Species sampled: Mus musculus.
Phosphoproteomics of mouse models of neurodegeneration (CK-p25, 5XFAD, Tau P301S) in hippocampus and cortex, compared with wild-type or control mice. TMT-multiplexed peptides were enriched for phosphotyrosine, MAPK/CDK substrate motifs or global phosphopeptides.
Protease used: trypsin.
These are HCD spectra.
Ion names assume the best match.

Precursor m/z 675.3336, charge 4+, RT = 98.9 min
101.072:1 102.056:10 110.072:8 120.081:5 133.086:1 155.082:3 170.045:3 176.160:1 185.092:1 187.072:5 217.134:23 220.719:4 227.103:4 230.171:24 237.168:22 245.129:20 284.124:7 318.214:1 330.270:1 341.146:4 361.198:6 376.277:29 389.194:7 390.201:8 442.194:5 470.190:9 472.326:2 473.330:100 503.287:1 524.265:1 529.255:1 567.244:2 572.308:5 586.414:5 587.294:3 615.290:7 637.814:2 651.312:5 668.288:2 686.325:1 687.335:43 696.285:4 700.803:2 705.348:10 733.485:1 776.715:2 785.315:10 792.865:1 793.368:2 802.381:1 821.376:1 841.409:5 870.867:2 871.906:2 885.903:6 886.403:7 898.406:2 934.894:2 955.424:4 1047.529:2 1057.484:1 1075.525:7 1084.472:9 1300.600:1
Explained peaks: imm. E = 102.06 | imm. H = 110.07 | imm. F = 120.08 | int(PG) = 155.08 | int(GE) = 187.07 | int(PF-CO) = 217.13 | int(PE) = 227.10 | intact tag = 230.17 | y2²⁺ = 237.17 | int(PF) = 245.13 | int(EPG) = 284.12 | int(PGEG) = 341.15 | y1 = 376.28 | int(PGPH) = 389.19 | b1 = 390.20 | int(PGEGE) = 470.19 | y2 = 473.33 | b2 = 503.29 | int(PEPGEG) = 567.24 | b3-H3PO4 = 572.31 | y3 = 586.41 | int(PGPHPE) = 615.29 | b10-H3PO4²⁺ = 651.31 | b4-H3PO4 = 687.34 | y4 = 733.49 | b4 = 785.32 | b13-H3PO4²⁺ = 792.87 | b13-H3PO4²⁺ isotope = 793.37 | b14-H3PO4²⁺ = 821.38 | b6-H3PO4 = 841.41 | b15-H3PO4²⁺ = 885.90 | b15-H3PO4²⁺ isotope = 886.40 | b15²⁺ = 934.89 | b8-H3PO4 = 1075.53
First choice: (+229.16)-C(+57.02)LS(+79.97)DPGPHPEPGEGEPFIPK(+229.16)
Posterior probability: 99%
PTMs: a TMT 6/10/11-plex tag on the N-terminus, carbamidomethylation on C1, phosphorylation on S3 and a TMT 6/10/11-plex tag on K20; Calculated monoisotopic mass: 2697.2916 Da; Precursor mass error: +5.1 ppm; Matched intensity: 83%; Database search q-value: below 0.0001; From protein: Sodium/hydrogen exchanger 1 (Slc9a1, Q61165); Location: 799-818; Organism: Mus musculus; Measured neutral mass: 2697.305 Da; Order taken from the database: S3-D4, P5-E15